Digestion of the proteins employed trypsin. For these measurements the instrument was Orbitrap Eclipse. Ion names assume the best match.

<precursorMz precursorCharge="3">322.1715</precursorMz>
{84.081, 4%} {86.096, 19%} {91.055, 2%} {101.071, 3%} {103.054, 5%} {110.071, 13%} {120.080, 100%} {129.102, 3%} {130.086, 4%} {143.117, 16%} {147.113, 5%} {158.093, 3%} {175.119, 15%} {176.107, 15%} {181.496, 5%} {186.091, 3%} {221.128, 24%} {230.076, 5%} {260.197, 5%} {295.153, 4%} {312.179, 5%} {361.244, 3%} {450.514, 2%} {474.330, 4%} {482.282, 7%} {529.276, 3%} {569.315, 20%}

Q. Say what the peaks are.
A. 175.119: y(1) +R | 312.179: y(2) +H | 482.282: y(4) +GL | 569.315: y(5) +S | 158.093: y(1)-NH3 | 295.153: y(2)-NH3 | 221.128: a(2) | 86.096: imm(L/I) | 110.071: imm(H) | 120.080: imm(F)

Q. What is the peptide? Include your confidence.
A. {"FTFSGLHR": "99%"}